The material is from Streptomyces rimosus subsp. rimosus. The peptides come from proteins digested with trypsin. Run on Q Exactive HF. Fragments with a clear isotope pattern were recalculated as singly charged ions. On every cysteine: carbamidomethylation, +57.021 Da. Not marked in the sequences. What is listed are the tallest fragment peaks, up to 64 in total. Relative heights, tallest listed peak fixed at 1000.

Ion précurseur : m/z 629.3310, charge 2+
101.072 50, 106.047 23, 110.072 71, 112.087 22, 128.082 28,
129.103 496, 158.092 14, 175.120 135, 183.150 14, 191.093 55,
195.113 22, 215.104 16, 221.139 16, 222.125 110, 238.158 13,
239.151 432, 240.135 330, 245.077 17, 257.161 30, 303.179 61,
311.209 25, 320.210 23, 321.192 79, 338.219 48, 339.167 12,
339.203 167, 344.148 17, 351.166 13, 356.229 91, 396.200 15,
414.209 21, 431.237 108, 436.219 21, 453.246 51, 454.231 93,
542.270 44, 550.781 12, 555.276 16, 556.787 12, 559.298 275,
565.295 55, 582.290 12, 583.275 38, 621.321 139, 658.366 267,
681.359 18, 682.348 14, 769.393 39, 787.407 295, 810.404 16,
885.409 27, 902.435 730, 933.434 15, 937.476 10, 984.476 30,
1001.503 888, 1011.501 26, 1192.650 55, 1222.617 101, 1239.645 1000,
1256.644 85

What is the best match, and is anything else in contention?
QKVDEVQQQR
P(correct): 99%

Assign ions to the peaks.
101.072,a1
112.087,immonium R-NH3
158.092,y1-NH3
175.120,y1
215.104,VD internal
239.151,b2-H2O
240.135,b2-NH3
245.077,DE internal
257.161,b2
303.179,y2
338.219,b3-H2O
339.203,b3-NH3
344.148,VDE internal
356.229,b3
431.237,y3
453.246,b4-H2O
454.231,b4-NH3
542.270,b9^2
556.787,y9-NH3^2
559.298,y4
565.295,y9^2
582.290,b5-H2O
583.275,b5-NH3
658.366,y5
681.359,b6-H2O
682.348,b6-NH3
769.393,y6-H2O
787.407,y6
810.404,b7-NH3
885.409,y7-NH3
902.435,y7
937.476,b8-H2O
984.476,y8-NH3
1001.503,y8

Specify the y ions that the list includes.
y1, y2, y3, y4, y5, y6, y7, y8 and y9.

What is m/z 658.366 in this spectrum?
What appears at m/z 658.366 is y5, namely the last 5 residues (VQQQR), charge 1+.

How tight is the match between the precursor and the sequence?
Theoretical m/z 629.3309; mass error +0.1 ppm.

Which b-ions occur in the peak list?
b2, b3 and b9.